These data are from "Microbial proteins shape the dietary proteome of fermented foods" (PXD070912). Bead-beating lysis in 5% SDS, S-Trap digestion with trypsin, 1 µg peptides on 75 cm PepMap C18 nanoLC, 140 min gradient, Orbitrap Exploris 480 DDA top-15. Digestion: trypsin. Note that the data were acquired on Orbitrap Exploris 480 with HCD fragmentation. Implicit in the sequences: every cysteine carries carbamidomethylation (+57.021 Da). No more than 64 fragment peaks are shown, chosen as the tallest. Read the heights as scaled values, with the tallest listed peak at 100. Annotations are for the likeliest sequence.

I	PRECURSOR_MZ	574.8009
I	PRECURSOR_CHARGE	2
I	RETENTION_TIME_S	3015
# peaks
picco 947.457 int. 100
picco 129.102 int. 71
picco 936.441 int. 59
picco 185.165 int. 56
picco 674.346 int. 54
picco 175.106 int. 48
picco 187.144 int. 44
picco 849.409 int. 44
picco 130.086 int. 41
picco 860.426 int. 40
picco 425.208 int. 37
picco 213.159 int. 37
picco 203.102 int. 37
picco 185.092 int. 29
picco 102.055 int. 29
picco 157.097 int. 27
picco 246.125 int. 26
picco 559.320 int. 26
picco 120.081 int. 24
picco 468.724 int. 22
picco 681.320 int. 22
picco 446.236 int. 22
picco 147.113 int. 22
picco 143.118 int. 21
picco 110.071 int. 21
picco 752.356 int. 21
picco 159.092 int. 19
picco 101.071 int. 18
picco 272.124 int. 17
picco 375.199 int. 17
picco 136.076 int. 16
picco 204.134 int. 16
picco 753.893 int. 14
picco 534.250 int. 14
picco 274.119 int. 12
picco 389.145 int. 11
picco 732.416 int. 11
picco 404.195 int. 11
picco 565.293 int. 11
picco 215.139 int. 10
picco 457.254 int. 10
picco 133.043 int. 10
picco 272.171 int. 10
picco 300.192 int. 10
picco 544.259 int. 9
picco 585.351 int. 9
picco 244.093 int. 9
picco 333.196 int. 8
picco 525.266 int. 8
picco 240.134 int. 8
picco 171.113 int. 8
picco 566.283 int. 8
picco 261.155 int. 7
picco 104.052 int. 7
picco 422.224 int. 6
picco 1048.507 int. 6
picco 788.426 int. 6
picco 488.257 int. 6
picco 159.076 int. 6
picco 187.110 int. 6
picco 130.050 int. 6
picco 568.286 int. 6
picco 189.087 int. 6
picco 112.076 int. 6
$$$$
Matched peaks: 147.113 y1 +K, 204.134 y2 +G, 534.250 y5 +SNE, 681.320 y6 +F, 752.356 y7 +A, 849.409 y8 +P, 425.208 y8(2+), 936.441 y9 +S, 468.724 y9(2+), 213.159 b2 +LV, 300.192 b3 +S, 129.102 y1-18, 130.086 y1-17, 187.110 y2-17, 185.165 a2, 566.283 precursor-17(2+), 102.055 imm. E, 120.081 imm. F
Best hit: LVSPAFSNEGK
ID confidence: very strong
Also possible: n/a
PTMs: none
Elemental formula: C51H81N13O17
Matched intensity: 40%
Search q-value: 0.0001
Residues the ladder does not order: L1-V2, S7-E9
Apparently also in the isolation window: TTSWDLANNK (2+), giving 203.102 b2, 261.155 y2, 375.199 y3, 446.236 y4, 559.320 y5, 674.346 y6, 860.426 y7, 947.457 y8, 1048.507 y9